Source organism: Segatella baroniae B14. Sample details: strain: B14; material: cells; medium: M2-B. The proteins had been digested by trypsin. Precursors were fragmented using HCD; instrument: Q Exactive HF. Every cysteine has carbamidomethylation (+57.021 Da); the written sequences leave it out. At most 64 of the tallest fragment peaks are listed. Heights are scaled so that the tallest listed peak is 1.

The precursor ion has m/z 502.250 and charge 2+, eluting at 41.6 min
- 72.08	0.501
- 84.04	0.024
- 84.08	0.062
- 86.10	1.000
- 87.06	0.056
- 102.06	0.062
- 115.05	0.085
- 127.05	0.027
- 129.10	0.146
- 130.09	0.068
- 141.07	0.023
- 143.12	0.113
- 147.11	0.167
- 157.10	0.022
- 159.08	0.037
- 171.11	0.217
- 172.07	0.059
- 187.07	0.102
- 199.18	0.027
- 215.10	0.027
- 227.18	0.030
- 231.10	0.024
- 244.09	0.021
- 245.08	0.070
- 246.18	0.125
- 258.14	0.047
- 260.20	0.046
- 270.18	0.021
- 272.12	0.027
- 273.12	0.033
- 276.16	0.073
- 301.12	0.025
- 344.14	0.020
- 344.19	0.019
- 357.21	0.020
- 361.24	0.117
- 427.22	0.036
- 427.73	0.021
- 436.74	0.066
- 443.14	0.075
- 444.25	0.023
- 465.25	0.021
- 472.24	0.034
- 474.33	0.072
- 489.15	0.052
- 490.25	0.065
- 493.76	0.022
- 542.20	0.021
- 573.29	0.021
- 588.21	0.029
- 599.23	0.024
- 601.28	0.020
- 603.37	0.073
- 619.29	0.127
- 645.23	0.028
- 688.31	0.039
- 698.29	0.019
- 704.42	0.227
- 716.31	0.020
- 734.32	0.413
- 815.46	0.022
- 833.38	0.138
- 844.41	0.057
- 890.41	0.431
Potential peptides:
- LGVDES(fo)EVK (confidence 90%)
Modified residues: formylation on S6 | Molecular formula: C42H70N10O18 | Theoretical neutral mass: 1002.4870 Da | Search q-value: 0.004 | Protein's organism: Segatella baroniae | Observed mass: 1002.485 Da | Stretches of unproven order: S6-E7
Fragment assignments: 72.08 immonium V, 84.04 immonium E-H2O, 84.08 immonium K-NH3, 86.10 immonium L/I, 102.06 immonium E, 129.10 y1-H2O+, 130.09 y1-NH3+, 143.12 a2+, 147.11 y1+, 157.10 int GV, 171.11 b2+, 215.10 int VD, 245.08 int DE, 246.18 y2+, 270.18 b3+, 272.12 int GVD, 357.21 y3-H2O+, 472.24 y4-H2O+, 489.15 int DES(fo)E, 490.25 y4+, 601.28 y5-H2O+, 619.29 y5+, 716.31 y6-H2O+, 734.32 y6+, 833.38 y7+, 890.41 y8+